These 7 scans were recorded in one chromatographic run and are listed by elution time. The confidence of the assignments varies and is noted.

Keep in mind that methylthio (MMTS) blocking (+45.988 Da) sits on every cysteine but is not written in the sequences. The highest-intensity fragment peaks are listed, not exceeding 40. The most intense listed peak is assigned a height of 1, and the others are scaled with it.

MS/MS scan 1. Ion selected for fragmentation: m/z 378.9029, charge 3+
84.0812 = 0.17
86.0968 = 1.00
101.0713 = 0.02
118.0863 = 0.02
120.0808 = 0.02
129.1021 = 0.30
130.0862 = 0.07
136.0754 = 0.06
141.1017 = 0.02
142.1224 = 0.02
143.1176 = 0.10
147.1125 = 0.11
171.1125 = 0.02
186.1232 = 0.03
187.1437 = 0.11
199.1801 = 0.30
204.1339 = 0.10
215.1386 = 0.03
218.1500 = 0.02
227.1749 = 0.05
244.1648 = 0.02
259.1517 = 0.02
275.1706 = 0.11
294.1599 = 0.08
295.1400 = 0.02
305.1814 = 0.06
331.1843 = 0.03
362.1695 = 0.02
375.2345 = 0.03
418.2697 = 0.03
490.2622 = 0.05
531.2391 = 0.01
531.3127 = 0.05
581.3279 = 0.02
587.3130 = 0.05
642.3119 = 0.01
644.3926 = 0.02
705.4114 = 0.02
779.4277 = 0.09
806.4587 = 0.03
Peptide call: LIKPTYISAK at M+1 (confidence 99%)
PTMs: none
Formula: C54H92N12O14
Residues the ladder does not order: P4-T5
Labelled peaks:
84.0812 = 0.17 (Imm-K-NH3)
86.0968 = 1.00 (Imm-L/I)
101.0713 = 0.02 (n/a)
118.0863 = 0.02 (n/a)
120.0808 = 0.02 (n/a)
129.1021 = 0.30 (y1-H2O)
130.0862 = 0.07 (y1-NH3)
136.0754 = 0.06 (Imm-Y)
141.1017 = 0.02 (n/a)
142.1224 = 0.02 (n/a)
143.1176 = 0.10 (n/a)
147.1125 = 0.11 (y1)
171.1125 = 0.02 (n/a)
186.1232 = 0.03 (n/a)
187.1437 = 0.11 (n/a)
199.1801 = 0.30 (a2)
204.1339 = 0.10 (n/a)
215.1386 = 0.03 (n/a)
218.1500 = 0.02 (y2)
227.1749 = 0.05 (b2)
244.1648 = 0.02 (n/a)
259.1517 = 0.02 (n/a)
275.1706 = 0.11 (n/a)
294.1599 = 0.08 (n/a)
295.1400 = 0.02 (n/a)
305.1814 = 0.06 (y3)
331.1843 = 0.03 (n/a)
362.1695 = 0.02 (int. PTY)
375.2345 = 0.03 (n/a)
418.2697 = 0.03 (y4)
490.2622 = 0.05 (int. KPTY)
531.2391 = 0.01 (n/a)
531.3127 = 0.05 (n/a)
581.3279 = 0.02 (y5)
587.3130 = 0.05 (n/a)
642.3119 = 0.01 (n/a)
644.3926 = 0.02 (n/a)
705.4114 = 0.02 (n/a)
779.4277 = 0.09 (y7)
806.4587 = 0.03 (n/a)

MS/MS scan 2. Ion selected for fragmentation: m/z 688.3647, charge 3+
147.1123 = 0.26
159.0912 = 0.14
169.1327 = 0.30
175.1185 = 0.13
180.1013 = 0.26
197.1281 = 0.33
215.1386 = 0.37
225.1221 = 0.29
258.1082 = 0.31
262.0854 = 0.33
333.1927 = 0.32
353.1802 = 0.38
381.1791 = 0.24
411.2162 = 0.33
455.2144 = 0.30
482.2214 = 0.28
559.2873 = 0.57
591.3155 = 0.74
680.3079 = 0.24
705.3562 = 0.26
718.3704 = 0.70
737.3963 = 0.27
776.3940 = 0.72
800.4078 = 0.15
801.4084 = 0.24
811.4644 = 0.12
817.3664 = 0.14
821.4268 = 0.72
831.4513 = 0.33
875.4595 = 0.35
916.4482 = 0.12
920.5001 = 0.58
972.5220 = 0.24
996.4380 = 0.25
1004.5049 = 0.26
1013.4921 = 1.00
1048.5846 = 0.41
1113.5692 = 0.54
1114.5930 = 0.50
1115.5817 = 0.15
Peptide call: LREHGVEVKPVEEPEWK at M+2 (confidence 99%)
PTMs: none
Formula: C93H145N25O28
Residues the ladder does not order: L1-E7, P14-E15
Labelled peaks:
147.1123 = 0.26 (y1)
159.0912 = 0.14 (Imm-W)
169.1327 = 0.30 (n/a)
175.1185 = 0.13 (n/a)
180.1013 = 0.26 (n/a)
197.1281 = 0.33 (n/a)
215.1386 = 0.37 (n/a)
225.1221 = 0.29 (n/a)
258.1082 = 0.31 (n/a)
262.0854 = 0.33 (n/a)
333.1927 = 0.32 (y2)
353.1802 = 0.38 (n/a)
381.1791 = 0.24 (n/a)
411.2162 = 0.33 (b7 2+)
455.2144 = 0.30 (int. PVEE)
482.2214 = 0.28 (n/a)
559.2873 = 0.57 (y4)
591.3155 = 0.74 (n/a)
680.3079 = 0.24 (n/a)
705.3562 = 0.26 (n/a)
718.3704 = 0.70 (n/a)
737.3963 = 0.27 (n/a)
776.3940 = 0.72 (n/a)
800.4078 = 0.15 (n/a)
801.4084 = 0.24 (n/a)
811.4644 = 0.12 (n/a)
817.3664 = 0.14 (y6)
821.4268 = 0.72 (b7)
831.4513 = 0.33 (n/a)
875.4595 = 0.35 (n/a)
916.4482 = 0.12 (y7)
920.5001 = 0.58 (b8)
972.5220 = 0.24 (n/a)
996.4380 = 0.25 (n/a)
1004.5049 = 0.26 (n/a)
1013.4921 = 1.00 (y8)
1048.5846 = 0.41 (b9)
1113.5692 = 0.54 (n/a)
1114.5930 = 0.50 (n/a)
1115.5817 = 0.15 (n/a)

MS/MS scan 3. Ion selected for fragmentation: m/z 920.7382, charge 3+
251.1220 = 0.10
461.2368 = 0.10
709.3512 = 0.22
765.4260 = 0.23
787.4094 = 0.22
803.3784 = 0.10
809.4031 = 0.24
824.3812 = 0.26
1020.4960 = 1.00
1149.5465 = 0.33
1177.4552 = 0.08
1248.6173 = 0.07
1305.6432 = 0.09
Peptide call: SSSSDM[+15.9949]HSTGTTGTTGVEPVDFTGEGAK at M+1 (confidence 85%) or none of these (confidence 15%)
PTMs: oxidation on M6
Formula: C111H175N31O49S
Residues the ladder does not order: S1-T15, P19-V20, F22-T23, G24-K28
Labelled peaks:
251.1220 = 0.10 (n/a)
461.2368 = 0.10 (y5)
709.3512 = 0.22 (y7)
765.4260 = 0.23 (n/a)
787.4094 = 0.22 (n/a)
803.3784 = 0.10 (n/a)
809.4031 = 0.24 (n/a)
824.3812 = 0.26 (y8)
1020.4960 = 1.00 (y10)
1149.5465 = 0.33 (y11)
1177.4552 = 0.08 (b12-H2O)
1248.6173 = 0.07 (y12)
1305.6432 = 0.09 (y13)

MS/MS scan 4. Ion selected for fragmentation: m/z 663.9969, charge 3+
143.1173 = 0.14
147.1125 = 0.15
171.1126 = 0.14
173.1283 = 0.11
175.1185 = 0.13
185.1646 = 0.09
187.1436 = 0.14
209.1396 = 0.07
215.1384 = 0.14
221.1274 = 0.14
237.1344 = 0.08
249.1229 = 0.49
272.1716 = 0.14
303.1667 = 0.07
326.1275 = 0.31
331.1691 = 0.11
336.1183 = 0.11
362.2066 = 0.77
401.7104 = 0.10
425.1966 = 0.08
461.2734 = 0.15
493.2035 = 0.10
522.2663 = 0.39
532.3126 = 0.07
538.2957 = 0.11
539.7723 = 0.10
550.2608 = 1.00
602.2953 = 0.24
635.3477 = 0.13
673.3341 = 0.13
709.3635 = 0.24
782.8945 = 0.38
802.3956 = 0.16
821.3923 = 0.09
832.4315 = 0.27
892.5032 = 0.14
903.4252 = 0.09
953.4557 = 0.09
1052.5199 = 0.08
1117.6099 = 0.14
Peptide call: MGHVFPLETRPYNQGSR at M+1 (confidence 90%)
PTMs: none
Formula: C87H133N27O25S
Residues the ladder does not order: M1-H3, P6-E8, T9-R10, P11-S16
Labelled peaks:
143.1173 = 0.14 (n/a)
147.1125 = 0.15 (n/a)
171.1126 = 0.14 (n/a)
173.1283 = 0.11 (n/a)
175.1185 = 0.13 (y1)
185.1646 = 0.09 (n/a)
187.1436 = 0.14 (n/a)
209.1396 = 0.07 (n/a)
215.1384 = 0.14 (n/a)
221.1274 = 0.14 (n/a)
237.1344 = 0.08 (n/a)
249.1229 = 0.49 (n/a)
272.1716 = 0.14 (n/a)
303.1667 = 0.07 (n/a)
326.1275 = 0.31 (b3)
331.1691 = 0.11 (n/a)
336.1183 = 0.11 (n/a)
362.2066 = 0.77 (n/a)
401.7104 = 0.10 (n/a)
425.1966 = 0.08 (b4)
461.2734 = 0.15 (n/a)
493.2035 = 0.10 (n/a)
522.2663 = 0.39 (n/a)
532.3126 = 0.07 (n/a)
538.2957 = 0.11 (n/a)
539.7723 = 0.10 (y9 2+)
550.2608 = 1.00 (n/a)
602.2953 = 0.24 (n/a)
635.3477 = 0.13 (n/a)
673.3341 = 0.13 (n/a)
709.3635 = 0.24 (y12 2+)
782.8945 = 0.38 (y13 2+)
802.3956 = 0.16 (n/a)
821.3923 = 0.09 (y7)
832.4315 = 0.27 (y14 2+)
892.5032 = 0.14 (n/a)
903.4252 = 0.09 (n/a)
953.4557 = 0.09 (n/a)
1052.5199 = 0.08 (n/a)
1117.6099 = 0.14 (n/a)

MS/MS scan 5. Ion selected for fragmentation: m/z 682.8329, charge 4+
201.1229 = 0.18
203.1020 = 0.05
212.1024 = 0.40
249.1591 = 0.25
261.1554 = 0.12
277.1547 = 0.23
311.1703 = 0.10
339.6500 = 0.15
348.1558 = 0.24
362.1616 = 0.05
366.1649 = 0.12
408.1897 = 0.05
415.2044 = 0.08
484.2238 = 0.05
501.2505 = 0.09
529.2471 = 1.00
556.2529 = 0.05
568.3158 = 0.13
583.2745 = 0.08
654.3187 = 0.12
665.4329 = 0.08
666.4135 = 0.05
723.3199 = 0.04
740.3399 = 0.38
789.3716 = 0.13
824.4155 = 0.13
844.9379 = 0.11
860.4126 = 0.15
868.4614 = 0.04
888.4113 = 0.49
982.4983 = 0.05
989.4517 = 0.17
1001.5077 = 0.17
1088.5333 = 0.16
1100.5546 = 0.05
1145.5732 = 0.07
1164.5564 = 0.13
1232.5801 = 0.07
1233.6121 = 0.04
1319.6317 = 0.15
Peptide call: RGGSGNPNPNVNMLSSYNSNVGHIKN at M+1 (confidence 90%)
PTMs: none
Formula: C112H179N39O39S
Residues the ladder does not order: R1-G5, P7-N8, P9-N12, M13-L14, S19-V21, G22-I24, K25-N26
Labelled peaks:
201.1229 = 0.18 (n/a)
203.1020 = 0.05 (n/a)
212.1024 = 0.40 (n/a)
249.1591 = 0.25 (n/a)
261.1554 = 0.12 (y2)
277.1547 = 0.23 (n/a)
311.1703 = 0.10 (int. PNV)
339.6500 = 0.15 (n/a)
348.1558 = 0.24 (n/a)
362.1616 = 0.05 (b8-NH3 2+)
366.1649 = 0.12 (n/a)
408.1897 = 0.05 (n/a)
415.2044 = 0.08 (b5)
484.2238 = 0.05 (n/a)
501.2505 = 0.09 (a6)
529.2471 = 1.00 (b6)
556.2529 = 0.05 (int. PNVNM)
568.3158 = 0.13 (y5)
583.2745 = 0.08 (n/a)
654.3187 = 0.12 (n/a)
665.4329 = 0.08 (n/a)
666.4135 = 0.05 (n/a)
723.3199 = 0.04 (b8-NH3)
740.3399 = 0.38 (b8)
789.3716 = 0.13 (n/a)
824.4155 = 0.13 (n/a)
844.9379 = 0.11 (n/a)
860.4126 = 0.15 (n/a)
868.4614 = 0.04 (y8)
888.4113 = 0.49 (n/a)
982.4983 = 0.05 (y9)
989.4517 = 0.17 (n/a)
1001.5077 = 0.17 (n/a)
1088.5333 = 0.16 (n/a)
1100.5546 = 0.05 (n/a)
1145.5732 = 0.07 (y10)
1164.5564 = 0.13 (b12)
1232.5801 = 0.07 (y11)
1233.6121 = 0.04 (n/a)
1319.6317 = 0.15 (y12)

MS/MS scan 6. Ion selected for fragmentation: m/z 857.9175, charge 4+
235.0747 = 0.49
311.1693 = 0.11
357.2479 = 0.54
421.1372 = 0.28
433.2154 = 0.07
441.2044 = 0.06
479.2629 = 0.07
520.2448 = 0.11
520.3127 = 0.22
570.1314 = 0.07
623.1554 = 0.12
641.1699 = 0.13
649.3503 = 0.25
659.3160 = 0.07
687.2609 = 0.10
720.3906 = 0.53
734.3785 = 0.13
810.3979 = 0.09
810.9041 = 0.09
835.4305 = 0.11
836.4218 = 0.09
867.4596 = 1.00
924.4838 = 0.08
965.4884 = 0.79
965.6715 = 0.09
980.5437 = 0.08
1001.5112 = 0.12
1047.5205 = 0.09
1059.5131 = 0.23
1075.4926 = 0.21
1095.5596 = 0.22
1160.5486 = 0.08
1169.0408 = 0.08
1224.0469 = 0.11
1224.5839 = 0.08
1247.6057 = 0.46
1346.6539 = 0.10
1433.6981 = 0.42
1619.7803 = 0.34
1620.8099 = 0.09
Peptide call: VKNHLHM[+15.9949]SSHQLKNEESGEEDIFAEYPIK at M+3 (confidence 40%) or VKNHLHM[+15.9949]SSHQLKN[+0.9840]EESGEEDIFAEYPIK at M+2 (confidence 25%) or VKN[+0.9840]HLHM[+15.9949]SSHQLKNEESGEEDIFAEYPIK at M+2 (confidence 15%) or VKNHLHM[+15.9949]SSHQ[+0.9840]LKNEESGEEDIFAEYPIK at M+2 (confidence 5%) or none of these (confidence 15%)
Labelled peaks for the leading candidate:
235.0747 = 0.49 (n/a)
311.1693 = 0.11 (n/a)
357.2479 = 0.54 (y3)
421.1372 = 0.28 (n/a)
433.2154 = 0.07 (n/a)
441.2044 = 0.06 (n/a)
479.2629 = 0.07 (b4)
520.2448 = 0.11 (n/a)
520.3127 = 0.22 (y4)
570.1314 = 0.07 (n/a)
623.1554 = 0.12 (n/a)
641.1699 = 0.13 (n/a)
649.3503 = 0.25 (y5)
659.3160 = 0.07 (n/a)
687.2609 = 0.10 (n/a)
720.3906 = 0.53 (y6)
734.3785 = 0.13 (n/a)
810.3979 = 0.09 (n/a)
810.9041 = 0.09 (n/a)
835.4305 = 0.11 (n/a)
836.4218 = 0.09 (n/a)
867.4596 = 1.00 (y7)
924.4838 = 0.08 (n/a)
965.4884 = 0.79 (n/a)
965.6715 = 0.09 (n/a)
980.5437 = 0.08 (y8)
1001.5112 = 0.12 (n/a)
1047.5205 = 0.09 (n/a)
1059.5131 = 0.23 (n/a)
1075.4926 = 0.21 (n/a)
1095.5596 = 0.22 (y9)
1160.5486 = 0.08 (n/a)
1169.0408 = 0.08 (n/a)
1224.0469 = 0.11 (n/a)
1224.5839 = 0.08 (n/a)
1247.6057 = 0.46 (n/a)
1346.6539 = 0.10 (n/a)
1433.6981 = 0.42 (n/a)
1619.7803 = 0.34 (n/a)
1620.8099 = 0.09 (n/a)

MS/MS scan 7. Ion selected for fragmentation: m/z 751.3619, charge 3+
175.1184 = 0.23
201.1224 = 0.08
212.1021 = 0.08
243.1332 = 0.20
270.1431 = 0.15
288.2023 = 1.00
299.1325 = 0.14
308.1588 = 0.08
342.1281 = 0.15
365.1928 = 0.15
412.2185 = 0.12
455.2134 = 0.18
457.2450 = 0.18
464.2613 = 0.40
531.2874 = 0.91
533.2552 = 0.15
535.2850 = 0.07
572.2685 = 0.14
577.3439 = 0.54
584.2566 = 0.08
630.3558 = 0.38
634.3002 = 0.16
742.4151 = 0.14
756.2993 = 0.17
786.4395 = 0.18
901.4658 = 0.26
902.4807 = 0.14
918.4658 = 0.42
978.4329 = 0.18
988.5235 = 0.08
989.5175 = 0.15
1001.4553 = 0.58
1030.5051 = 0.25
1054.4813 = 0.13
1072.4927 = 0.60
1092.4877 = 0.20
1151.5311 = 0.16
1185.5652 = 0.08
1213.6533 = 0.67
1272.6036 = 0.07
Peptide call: NLHVIPEDLENSEQTEQEK (confidence 90%)
PTMs: none
Formula: C94H150N26O38
Mass error: +1.5 ppm
Residues the ladder does not order: N1-H3, P6-D8, L9-E10, S12-Q14, E16-K19
Labelled peaks:
175.1184 = 0.23 (n/a)
201.1224 = 0.08 (n/a)
212.1021 = 0.08 (n/a)
243.1332 = 0.20 (n/a)
270.1431 = 0.15 (n/a)
288.2023 = 1.00 (n/a)
299.1325 = 0.14 (n/a)
308.1588 = 0.08 (n/a)
342.1281 = 0.15 (int. PED)
365.1928 = 0.15 (b3)
412.2185 = 0.12 (n/a)
455.2134 = 0.18 (int. IPED)
457.2450 = 0.18 (n/a)
464.2613 = 0.40 (b4)
531.2874 = 0.91 (n/a)
533.2552 = 0.15 (y4)
535.2850 = 0.07 (n/a)
572.2685 = 0.14 (n/a)
577.3439 = 0.54 (b5)
584.2566 = 0.08 (int. PEDLE)
630.3558 = 0.38 (n/a)
634.3002 = 0.16 (y5)
742.4151 = 0.14 (n/a)
756.2993 = 0.17 (n/a)
786.4395 = 0.18 (n/a)
901.4658 = 0.26 (n/a)
902.4807 = 0.14 (n/a)
918.4658 = 0.42 (b8)
978.4329 = 0.18 (y8)
988.5235 = 0.08 (n/a)
989.5175 = 0.15 (n/a)
1001.4553 = 0.58 (n/a)
1030.5051 = 0.25 (n/a)
1054.4813 = 0.13 (n/a)
1072.4927 = 0.60 (n/a)
1092.4877 = 0.20 (y9)
1151.5311 = 0.16 (n/a)
1185.5652 = 0.08 (n/a)
1213.6533 = 0.67 (n/a)
1272.6036 = 0.07 (n/a)

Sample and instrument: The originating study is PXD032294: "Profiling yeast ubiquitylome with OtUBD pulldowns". The sample was taken from Saccharomyces cerevisiae. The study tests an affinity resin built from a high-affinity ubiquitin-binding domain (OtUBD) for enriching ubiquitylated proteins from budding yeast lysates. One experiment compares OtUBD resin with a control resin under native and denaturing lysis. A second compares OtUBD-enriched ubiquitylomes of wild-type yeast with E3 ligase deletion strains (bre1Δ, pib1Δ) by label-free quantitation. The peptides result from digestion with trypsin. Acquisition instrument: Q Exactive.